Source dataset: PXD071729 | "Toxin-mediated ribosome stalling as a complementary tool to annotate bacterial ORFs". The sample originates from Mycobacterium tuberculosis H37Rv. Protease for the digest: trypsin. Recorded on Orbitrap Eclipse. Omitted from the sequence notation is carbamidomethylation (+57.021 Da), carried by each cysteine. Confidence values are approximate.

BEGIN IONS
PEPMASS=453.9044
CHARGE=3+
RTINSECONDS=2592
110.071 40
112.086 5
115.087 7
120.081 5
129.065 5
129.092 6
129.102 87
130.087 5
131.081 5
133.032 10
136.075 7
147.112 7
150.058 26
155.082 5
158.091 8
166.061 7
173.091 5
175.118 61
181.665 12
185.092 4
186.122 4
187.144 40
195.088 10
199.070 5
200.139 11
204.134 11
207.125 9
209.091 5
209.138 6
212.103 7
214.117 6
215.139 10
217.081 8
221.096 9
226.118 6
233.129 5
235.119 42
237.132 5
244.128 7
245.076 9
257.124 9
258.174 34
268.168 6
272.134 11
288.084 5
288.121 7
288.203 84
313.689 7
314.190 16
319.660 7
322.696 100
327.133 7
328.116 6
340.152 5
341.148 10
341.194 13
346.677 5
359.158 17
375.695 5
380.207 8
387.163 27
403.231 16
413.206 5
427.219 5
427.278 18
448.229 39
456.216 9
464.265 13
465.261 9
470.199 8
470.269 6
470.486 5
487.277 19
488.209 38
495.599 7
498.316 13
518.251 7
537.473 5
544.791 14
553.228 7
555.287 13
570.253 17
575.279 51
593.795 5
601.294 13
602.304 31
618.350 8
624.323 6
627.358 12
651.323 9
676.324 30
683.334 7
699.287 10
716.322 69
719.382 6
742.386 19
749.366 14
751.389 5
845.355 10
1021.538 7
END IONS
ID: RDDTLDEAIRR 99%
Modified residues: none | Molecular formula: C54H94N20O21 | Monoisotopic mass: 1358.6902 Da | Error: +0.8 ppm | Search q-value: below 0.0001 | Protein: Probable N-succinyldiaminopimelate aminotransferase DapC (dapC, P9WPZ5) | Location: 377-387 | Taxon: Mycobacterium tuberculosis
Labelled peaks: 112.09 is imm. R-NH3, 158.09 is y1-NH3+, 175.12 is y1+, 258.17 is y4++, 272.13 is b2+, 313.69 is y5-H2O++, 314.19 is y2-NH3+, 322.70 is y5++, 380.21 is y6++, 387.16 is b3+, 427.28 is y3-NH3+, 448.23 is p-NH3+++, 470.20 is b4-H2O+, 470.27 is internal EAIR, 487.28 is y8++, 488.21 is b4+, 498.32 is y4-NH3+, 544.79 is y9++, 593.80 is y10-NH3++, 601.29 is b5+, 602.30 is y10++, 627.36 is y5-NH3+, 699.29 is b6-NH3+, 716.32 is b6+, 742.39 is y6-NH3+, 845.36 is b7+
Probable co-eluting peptide: TKPHVNIGTIGHVDHGK [z=4] - 147.11 is y1+, 204.13 is y2+, 341.19 is y3+, 464.27 is b4+, 555.29 is y5+, 749.37 is y7+